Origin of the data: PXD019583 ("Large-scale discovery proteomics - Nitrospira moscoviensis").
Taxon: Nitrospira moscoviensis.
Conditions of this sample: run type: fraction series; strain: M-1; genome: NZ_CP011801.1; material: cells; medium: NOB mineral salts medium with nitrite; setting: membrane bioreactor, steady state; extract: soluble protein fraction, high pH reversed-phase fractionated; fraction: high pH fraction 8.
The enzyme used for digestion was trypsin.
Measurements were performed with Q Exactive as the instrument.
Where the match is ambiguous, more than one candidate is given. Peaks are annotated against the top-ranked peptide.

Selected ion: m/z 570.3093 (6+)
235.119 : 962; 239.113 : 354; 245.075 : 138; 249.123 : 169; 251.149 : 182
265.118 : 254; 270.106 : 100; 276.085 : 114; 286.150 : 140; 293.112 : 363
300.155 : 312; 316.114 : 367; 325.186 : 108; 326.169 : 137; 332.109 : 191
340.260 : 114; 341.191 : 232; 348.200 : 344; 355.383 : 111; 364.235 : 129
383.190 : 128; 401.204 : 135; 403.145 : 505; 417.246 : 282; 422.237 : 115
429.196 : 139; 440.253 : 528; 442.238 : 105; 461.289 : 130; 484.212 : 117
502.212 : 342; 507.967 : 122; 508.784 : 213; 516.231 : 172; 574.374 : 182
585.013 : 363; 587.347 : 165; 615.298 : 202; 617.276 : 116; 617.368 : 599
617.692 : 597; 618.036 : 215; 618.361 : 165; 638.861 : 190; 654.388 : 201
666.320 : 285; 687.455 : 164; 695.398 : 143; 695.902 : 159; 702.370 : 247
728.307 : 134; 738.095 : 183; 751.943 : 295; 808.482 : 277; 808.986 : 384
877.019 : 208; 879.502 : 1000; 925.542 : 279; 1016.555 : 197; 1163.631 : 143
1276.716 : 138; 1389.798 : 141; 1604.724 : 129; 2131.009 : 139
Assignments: 341.191: y3, 442.238: y4, 654.388: y6, 879.502: y8, 440.253: y8^2, 1016.555: y9, 508.784: y9^2, 1163.631: y10, 1276.716: y11, 638.861: y11^2, 1389.798: y12, 695.398: y12^2, 751.943: y13^2, 808.482: y14^2, 877.019: y15^2, 585.013: y15^3, 925.542: y16^2, 617.368: y16^3, 502.212: b5, 615.298: b6, 300.155: internal EIG, 316.114: internal DEA, 325.186: internal PQV, 332.109: internal SDE, 340.260: internal III, 348.200: internal PHI, 364.235: internal HII, 401.204: internal GEIT, 403.145: internal SDEA, 429.196: internal DEAI, 461.289: internal PHII, 574.374: internal PHIII, 687.455: internal PHIIII, 695.902: y12^2 isotope, 808.986: y14^2 isotope
Best match: VSDEAIYEIGEITFPHIIIIFHPQVITHGK - fairly confident
PTMs: none; Theoretical neutral mass: 3415.8180 Da; Precursor error: -1.7 ppm; Matched intensity: 59%; Protein's organism: Nitrospira moscoviensis; Neutral mass: 3415.812 Da